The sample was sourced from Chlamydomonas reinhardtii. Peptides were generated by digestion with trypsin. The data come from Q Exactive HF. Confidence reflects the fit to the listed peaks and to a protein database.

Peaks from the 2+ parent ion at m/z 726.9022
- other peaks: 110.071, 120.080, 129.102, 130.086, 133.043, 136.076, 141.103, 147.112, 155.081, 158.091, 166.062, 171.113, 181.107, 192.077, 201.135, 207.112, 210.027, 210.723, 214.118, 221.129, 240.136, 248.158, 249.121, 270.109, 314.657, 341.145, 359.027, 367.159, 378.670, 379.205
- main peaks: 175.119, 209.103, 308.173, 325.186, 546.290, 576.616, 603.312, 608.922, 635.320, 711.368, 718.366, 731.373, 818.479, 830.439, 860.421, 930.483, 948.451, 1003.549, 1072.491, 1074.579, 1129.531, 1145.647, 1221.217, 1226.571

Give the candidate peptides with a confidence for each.
#1 AHVAAGGAPVQVFTK (0.99)

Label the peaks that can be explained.
imm H = 110.07, imm F = 120.08, y1-H2O = 129.10, y1-NH3 = 130.09, y1 = 147.11, a2 = 181.11, b2 = 209.10, y2 = 248.16, b3 = 308.17, internal PVQ = 325.19, b4 = 379.21, b8 = 635.32, y7 = 818.48, y10 = 1003.55, y11 = 1074.58, y12 = 1145.65

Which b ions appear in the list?
b2, b3, b4 and b8.

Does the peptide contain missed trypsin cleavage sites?
There are none.